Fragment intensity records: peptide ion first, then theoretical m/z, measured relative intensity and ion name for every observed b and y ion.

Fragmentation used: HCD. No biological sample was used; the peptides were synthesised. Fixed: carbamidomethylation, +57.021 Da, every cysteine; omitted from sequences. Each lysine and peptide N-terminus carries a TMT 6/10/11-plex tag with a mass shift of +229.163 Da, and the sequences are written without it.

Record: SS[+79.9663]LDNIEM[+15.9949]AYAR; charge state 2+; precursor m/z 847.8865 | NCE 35
175.119 | 1.000 "y_1"
246.156 | 0.200 "y_2"
317.202 | 0.820 "b_1"
409.219 | 0.220 "y_3"
480.257 | 0.340 "y_4"
484.201 | 0.140 "b_2"
627.292 | 0.100 "y_5"
712.312 | 0.300 "b_4"
826.355 | 0.310 "b_5"
939.439 | 0.240 "b_6"
983.461 | 0.220 "y_8"
1068.481 | 0.150 "b_7"
1211.573 | 0.080 "y_10"

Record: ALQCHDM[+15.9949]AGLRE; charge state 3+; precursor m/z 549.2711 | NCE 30
148.060 | 0.032 "y_1"
301.207 | 0.065 "b_1"
414.291 | 0.161 "b_2"
420.223 | 0.258 "b_5^2"
472.716 | 0.194 "y_8^2"
474.267 | 0.194 "y_4"
477.737 | 1.000 "b_6^2"
542.350 | 0.419 "b_3"
545.304 | 0.290 "y_5"
551.255 | 0.194 "b_7^2"
552.732 | 0.065 "y_9^2"
586.773 | 0.065 "b_8^2"
615.284 | 0.129 "b_9^2"
671.826 | 0.032 "b_10^2"
692.340 | 0.194 "y_6"
702.381 | 0.452 "b_4"
807.367 | 0.323 "y_7"
944.425 | 0.065 "y_8"

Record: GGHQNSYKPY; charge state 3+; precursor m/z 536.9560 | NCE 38
241.140 | 0.160 "b_3^2"
279.134 | 0.530 "y_2"
287.192 | 0.050 "b_1"
305.169 | 0.510 "b_4^2"
344.213 | 0.230 "b_2"
362.190 | 0.320 "b_5^2"
405.706 | 0.170 "b_6^2"
481.272 | 1.000 "b_3"
609.331 | 0.090 "b_4"
636.392 | 0.270 "y_3"
665.867 | 0.140 "b_8^2"
799.455 | 0.140 "y_4"
886.487 | 0.130 "y_5"
973.469 | 0.090 "b_7"
1000.530 | 0.090 "y_6"

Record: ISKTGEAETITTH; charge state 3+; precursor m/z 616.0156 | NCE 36
156.077 | 1.000 "y_1"
257.124 | 0.300 "y_2"
343.254 | 0.050 "b_1"
358.172 | 0.120 "y_3"
394.276 | 0.020 "b_3^2"
430.286 | 0.020 "b_2"
444.800 | 0.030 "b_4^2"
473.310 | 0.040 "b_5^2"
537.832 | 0.190 "b_6^2"
572.304 | 0.030 "y_5"
573.350 | 0.180 "b_7^2"
637.871 | 0.630 "b_8^2"
688.395 | 0.890 "b_9^2"
744.937 | 0.330 "b_10^2"
752.396 | 0.020 "y_12^2"
795.461 | 0.210 "b_11^2"
845.985 | 0.080 "b_12^2"
1274.736 | 0.010 "b_8"
1375.783 | 0.020 "b_9"

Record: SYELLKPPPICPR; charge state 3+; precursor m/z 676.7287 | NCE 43
175.119 | 0.110 "y_1"
272.172 | 0.210 "y_2"
317.202 | 0.240 "b_1"
321.673 | 0.030 "y_5^2"
370.200 | 0.050 "y_6^2"
418.726 | 0.020 "y_7^2"
432.202 | 0.070 "y_3"
480.266 | 0.150 "b_2"
545.286 | 0.020 "y_4"
596.871 | 0.640 "b_6^2"
609.308 | 0.680 "b_3"
642.339 | 0.190 "y_5"
645.397 | 0.090 "b_7^2"
710.439 | 0.020 "y_10^2"
722.392 | 0.550 "b_4"
739.392 | 0.280 "y_6"
835.476 | 0.230 "b_5"
836.445 | 1.000 "y_7"
1192.734 | 0.030 "b_6"
1193.703 | 0.040 "y_8"
1306.787 | 0.020 "y_9"

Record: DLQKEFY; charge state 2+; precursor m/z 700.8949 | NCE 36
182.081 | 0.040 "y_1"
329.150 | 0.030 "y_2"
345.197 | 0.870 "b_1"
458.281 | 0.450 "b_2"
472.302 | 0.340 "b_4^2"
536.824 | 1.000 "b_5^2"
586.340 | 0.620 "b_3"
610.358 | 0.380 "b_6^2"
815.450 | 0.390 "y_4"
943.509 | 0.270 "y_5"
1056.593 | 0.560 "y_6"

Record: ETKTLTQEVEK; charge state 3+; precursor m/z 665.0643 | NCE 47
359.213 | 0.640 "b_1"
367.218 | 0.010 "y_4^2"
376.276 | 1.000 "y_1"
409.263 | 0.190 "b_3^2"
459.787 | 0.400 "b_4^2"
460.260 | 0.240 "b_2"
505.318 | 0.570 "y_2"
516.329 | 0.260 "b_5^2"
566.853 | 0.220 "b_6^2"
604.387 | 0.380 "y_3"
630.882 | 0.220 "b_7^2"
695.403 | 0.190 "b_8^2"
733.429 | 0.260 "y_4"
744.937 | 0.030 "b_9^2"
817.518 | 0.100 "b_3"
861.488 | 0.090 "y_5"
918.566 | 0.100 "b_4"
962.536 | 0.110 "y_6"
1031.650 | 0.070 "b_5"
1075.620 | 0.040 "y_7"
1132.698 | 0.040 "b_6"
1176.667 | 0.030 "y_8"

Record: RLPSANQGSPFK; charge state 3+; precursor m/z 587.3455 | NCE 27
310.702 | 0.360 "y_3^2"
342.224 | 0.010 "b_4^2"
354.218 | 0.060 "y_4^2"
376.276 | 0.090 "y_1"
377.742 | 0.010 "b_5^2"
386.271 | 0.020 "b_1"
434.764 | 0.060 "b_6^2"
446.758 | 0.020 "y_6^2"
498.793 | 0.250 "b_7^2"
523.344 | 0.070 "y_2"
527.304 | 0.190 "b_8^2"
570.820 | 1.000 "b_9^2"
620.397 | 0.670 "y_3"
631.341 | 0.040 "y_10^2"
692.880 | 0.040 "b_11^2"
707.429 | 0.070 "y_4"
754.477 | 0.010 "b_5"
764.450 | 0.130 "y_5"
868.520 | 0.020 "b_6"
892.509 | 0.010 "y_6"
1053.600 | 0.010 "b_8"
1140.632 | 0.050 "b_9"

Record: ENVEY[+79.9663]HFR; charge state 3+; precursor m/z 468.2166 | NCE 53
175.119 | 0.470 "y_1"
230.127 | 0.090 "y_3^2"
322.187 | 0.370 "y_2"
359.213 | 1.000 "b_1"
459.246 | 0.100 "y_3"
473.256 | 0.770 "b_2"
572.324 | 0.060 "b_3"
701.367 | 0.020 "b_4"
702.276 | 0.030 "y_4"

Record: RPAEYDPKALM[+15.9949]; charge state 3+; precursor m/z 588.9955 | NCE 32
166.053 | 0.070 "y_1"
279.137 | 0.020 "y_2"
342.206 | 0.060 "b_4^2"
386.271 | 0.030 "b_1"
402.746 | 0.020 "y_5^2"
423.737 | 0.020 "b_5^2"
481.251 | 1.000 "b_6^2"
683.404 | 0.020 "b_4"
708.406 | 0.080 "b_8^2"
743.925 | 0.100 "b_9^2"
800.467 | 0.050 "b_10^2"
804.485 | 0.180 "y_5"
919.512 | 0.010 "y_6"
961.494 | 0.140 "b_6"